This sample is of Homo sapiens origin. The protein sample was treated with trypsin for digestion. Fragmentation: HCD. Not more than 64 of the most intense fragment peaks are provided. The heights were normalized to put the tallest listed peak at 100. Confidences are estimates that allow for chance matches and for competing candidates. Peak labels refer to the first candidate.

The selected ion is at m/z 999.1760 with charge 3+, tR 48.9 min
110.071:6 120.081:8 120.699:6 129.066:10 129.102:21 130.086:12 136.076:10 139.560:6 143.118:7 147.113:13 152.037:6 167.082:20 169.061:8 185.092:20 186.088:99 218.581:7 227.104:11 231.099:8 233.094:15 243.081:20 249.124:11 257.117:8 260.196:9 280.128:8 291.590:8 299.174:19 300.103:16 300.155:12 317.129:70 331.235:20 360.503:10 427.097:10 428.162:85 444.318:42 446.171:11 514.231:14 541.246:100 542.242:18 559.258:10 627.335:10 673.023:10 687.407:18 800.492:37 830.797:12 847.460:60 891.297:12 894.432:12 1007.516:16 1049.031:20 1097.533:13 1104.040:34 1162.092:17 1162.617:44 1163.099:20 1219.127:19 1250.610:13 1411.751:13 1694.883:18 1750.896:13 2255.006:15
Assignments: 147.113 is y1 | 260.196 is y2 | 331.235 is y3 | 444.318 is y4 | 687.407 is y6 | 800.492 is y7 | 847.460 is y15 2+ | 1162.092 is y21 2+ | 446.171 is b4 | 559.258 is b5 | 129.102 is y1-H2O | 130.086 is y1-NH3 | 1104.040 is y20-NH3 2+ | 243.081 is b2-H2O | 300.103 is b3-H2O | 428.162 is b4-H2O | 541.246 is b5-H2O | 233.094 is a2 | 186.088 is internal-GQ | 227.104 is internal-PE | 299.174 is internal-GQL | 300.155 is internal-DIA | 317.129 is internal-MGQ | 110.071 is imm. H
Sequences that fit:
* EMGQLIVQSAEDPEKSESHVIQDIALK at M+1 (prob. 0.90)
Modifications: none; Chemical formula: C128H212N34O46S; Monoisotopic mass: 2993.5016 Da; From protein: DENN domain-containing protein 10 (DENND10, Q8TCE6); Neutral mass: 2994.506 Da (M+1 peak)